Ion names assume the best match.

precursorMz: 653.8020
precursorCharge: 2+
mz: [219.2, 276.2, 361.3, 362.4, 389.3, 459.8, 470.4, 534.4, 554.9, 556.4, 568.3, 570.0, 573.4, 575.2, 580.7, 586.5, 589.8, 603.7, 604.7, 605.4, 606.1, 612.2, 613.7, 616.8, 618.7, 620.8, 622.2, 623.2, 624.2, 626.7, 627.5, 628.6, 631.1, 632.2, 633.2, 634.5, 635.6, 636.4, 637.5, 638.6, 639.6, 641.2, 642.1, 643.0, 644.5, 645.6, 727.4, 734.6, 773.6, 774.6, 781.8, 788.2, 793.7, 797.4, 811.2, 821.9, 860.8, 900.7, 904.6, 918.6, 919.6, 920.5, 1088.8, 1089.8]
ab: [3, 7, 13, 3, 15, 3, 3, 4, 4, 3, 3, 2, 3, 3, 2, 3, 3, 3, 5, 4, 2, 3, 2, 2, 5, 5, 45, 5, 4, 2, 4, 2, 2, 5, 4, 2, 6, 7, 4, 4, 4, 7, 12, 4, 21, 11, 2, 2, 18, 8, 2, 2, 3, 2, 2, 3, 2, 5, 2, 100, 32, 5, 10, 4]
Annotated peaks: 734.6 y6, 918.6 y8 +PS, 1088.8 y10 +GL, 219.2 b2 +AM[+15.9949], 276.2 b3 +G, 389.3 b4 +L, 573.4 b6 +PS, 904.6 b9 +SED, 361.3 a4, 644.5 precursor-H2O++, 919.6 y8 isotope, 1089.8 y10 isotope
Possible peptides:
#1 AM[+15.9949]GLPSSEDQQK (confidence 0.98)
Formula: C52H87N15O22S; Calculated mass: 1305.5871 Da; Cleavages seen: 5 of 11; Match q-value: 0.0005; Protein match: CS domain-containing protein (SELMODRAFT_115773, D8SFG5); Taxon: Selaginella moellendorffii; Measured neutral mass: 1305.589 Da; Order not fixed by the main ion series: A1-M2, P5-S6, S7-D9, Q10-K12

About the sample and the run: Species of origin: Selaginella moellendorffii. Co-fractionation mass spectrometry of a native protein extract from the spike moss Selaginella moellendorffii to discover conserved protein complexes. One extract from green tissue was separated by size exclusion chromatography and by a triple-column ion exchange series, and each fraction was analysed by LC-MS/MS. Sample details: run type: fraction series; material: green tissue; extract: native protein extract, size exclusion chromatography; fraction: SEC fraction 20. Peptides were generated by digestion with trypsin. Note that the instrument was Orbitrap Fusion Lumos. The fragment scans are low resolution (about ±0.5 m/z).